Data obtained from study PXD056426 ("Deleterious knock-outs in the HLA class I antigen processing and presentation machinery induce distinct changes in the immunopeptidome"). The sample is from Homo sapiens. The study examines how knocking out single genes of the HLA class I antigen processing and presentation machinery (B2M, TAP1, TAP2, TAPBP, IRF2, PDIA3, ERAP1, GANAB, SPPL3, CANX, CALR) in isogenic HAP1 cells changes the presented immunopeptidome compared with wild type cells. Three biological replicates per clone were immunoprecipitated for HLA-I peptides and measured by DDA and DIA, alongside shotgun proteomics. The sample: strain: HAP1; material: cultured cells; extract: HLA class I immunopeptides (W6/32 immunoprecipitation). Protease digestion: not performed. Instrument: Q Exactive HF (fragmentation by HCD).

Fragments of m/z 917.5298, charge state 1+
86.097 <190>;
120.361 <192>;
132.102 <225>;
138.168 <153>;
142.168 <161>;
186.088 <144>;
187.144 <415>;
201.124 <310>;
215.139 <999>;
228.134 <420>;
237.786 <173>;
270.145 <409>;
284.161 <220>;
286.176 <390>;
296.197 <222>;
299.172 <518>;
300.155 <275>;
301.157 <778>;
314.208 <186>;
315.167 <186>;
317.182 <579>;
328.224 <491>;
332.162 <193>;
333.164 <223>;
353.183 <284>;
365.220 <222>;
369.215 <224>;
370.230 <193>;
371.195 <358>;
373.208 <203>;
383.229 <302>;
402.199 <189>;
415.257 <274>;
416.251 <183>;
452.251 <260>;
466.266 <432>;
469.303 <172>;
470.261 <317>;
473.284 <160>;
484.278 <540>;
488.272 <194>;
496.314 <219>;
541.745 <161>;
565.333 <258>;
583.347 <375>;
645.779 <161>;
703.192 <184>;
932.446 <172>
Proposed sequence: TLLSSVQGL
Confidence in the match: confident, 99%
Modifications: none
Chemical formula: C40H72N10O14
Theoretical neutral mass: 916.5229 Da
Error: -0.5 ppm
Bonds covered: 6 of 8
Observed mass: 916.523 Da
Annotated peaks: immonium L/I = 86.097, y1 = 132.102, a2 = 187.144, b2 = 215.139, LLS-18 internal = 296.197, y3-18 = 299.172, LLS internal = 314.208, SVQ internal = 315.167, y3 = 317.182, b3 = 328.224, SSVQ internal = 402.199, b4 = 415.257, y4 = 416.251, b5-18 = 484.278, b6-18 = 583.347